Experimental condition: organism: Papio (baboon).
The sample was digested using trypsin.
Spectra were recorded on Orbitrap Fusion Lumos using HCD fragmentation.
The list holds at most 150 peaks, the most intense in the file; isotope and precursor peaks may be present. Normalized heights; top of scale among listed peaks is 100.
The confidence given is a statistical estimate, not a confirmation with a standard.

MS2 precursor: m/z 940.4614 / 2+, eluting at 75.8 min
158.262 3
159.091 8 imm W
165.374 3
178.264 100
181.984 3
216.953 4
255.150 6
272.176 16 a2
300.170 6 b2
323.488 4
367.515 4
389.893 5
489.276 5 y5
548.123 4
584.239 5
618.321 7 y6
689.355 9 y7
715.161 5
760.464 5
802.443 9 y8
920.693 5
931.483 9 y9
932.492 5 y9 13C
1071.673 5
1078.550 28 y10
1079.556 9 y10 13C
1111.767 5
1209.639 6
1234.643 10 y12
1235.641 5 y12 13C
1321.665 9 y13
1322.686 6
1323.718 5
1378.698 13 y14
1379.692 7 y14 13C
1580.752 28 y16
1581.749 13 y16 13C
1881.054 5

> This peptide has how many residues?
Number of residues: 18.

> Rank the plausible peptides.
1. WLSDGSGVFEIAEASGVR (secure, 99%)

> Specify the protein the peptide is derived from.
Heat shock protein 75 kDa, mitochondrial (TRAP1, A0A096NLD3, Papio anubis), residues 231 to 248.

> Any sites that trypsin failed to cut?
The peptide contains none.

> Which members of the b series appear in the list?
b2.

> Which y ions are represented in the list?
y5, y6, y7, y8, y9, y10, y12, y13, y14 and y16.